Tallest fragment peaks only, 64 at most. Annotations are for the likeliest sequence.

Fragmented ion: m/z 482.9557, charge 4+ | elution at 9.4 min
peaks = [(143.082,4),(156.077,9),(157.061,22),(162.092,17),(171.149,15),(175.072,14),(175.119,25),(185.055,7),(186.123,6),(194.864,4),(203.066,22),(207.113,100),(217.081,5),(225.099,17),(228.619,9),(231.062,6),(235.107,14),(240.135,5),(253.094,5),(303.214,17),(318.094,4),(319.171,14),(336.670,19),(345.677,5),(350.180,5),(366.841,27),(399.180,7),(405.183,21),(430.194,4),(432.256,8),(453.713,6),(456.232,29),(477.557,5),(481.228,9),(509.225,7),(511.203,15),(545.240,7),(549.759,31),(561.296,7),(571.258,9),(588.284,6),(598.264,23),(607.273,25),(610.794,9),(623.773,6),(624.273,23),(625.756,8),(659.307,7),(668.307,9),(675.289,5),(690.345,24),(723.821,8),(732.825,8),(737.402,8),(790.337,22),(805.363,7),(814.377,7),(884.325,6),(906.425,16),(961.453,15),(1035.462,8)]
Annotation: 175.12 [y1 +R], 303.21 [y2 +K], 432.26 [y3 +E], 561.30 [y4 +E], 690.35 [y5 +E], 345.68 [y5^2+], 805.36 [y6 +D], 906.43 [y7 +T], 453.71 [y7^2+], 1035.46 [y8 +E], 610.79 [y10^2+ +GK], 668.31 [y11^2+ +D], 732.83 [y12^2+ +E], 790.34 [y13^2+ +D], 235.11 [b2 +FS], 336.67 [y5-H2O^2+], 509.23 [y8-H2O^2+], 659.31 [y11-H2O^2+], 723.82 [y12-H2O^2+], 207.11 [a2], 175.07 [int(SD-CO)], 185.06 [int(SD-H2O)], 186.12 [int(GK)], 203.07 [int(SD)], 217.08 [int(TD)], 231.06 [int(DD)], 318.09 [int(SDD)], 430.19 [int(EDGK)]
Suggested sequence: FSDDEDGKETDEEEKR
Certainty: 0.99
Other candidates: -
Modified residues: none | Precursor mass error: +0.9 ppm | Matched intensity: 48% | Backbone bonds with an ion: 13 of 15

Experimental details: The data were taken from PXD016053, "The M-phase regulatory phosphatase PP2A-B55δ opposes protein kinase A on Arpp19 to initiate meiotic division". Sample source (organism): Xenopus laevis. Proteins were proteolysed with trypsin. For these measurements the instrument was Q Exactive Plus.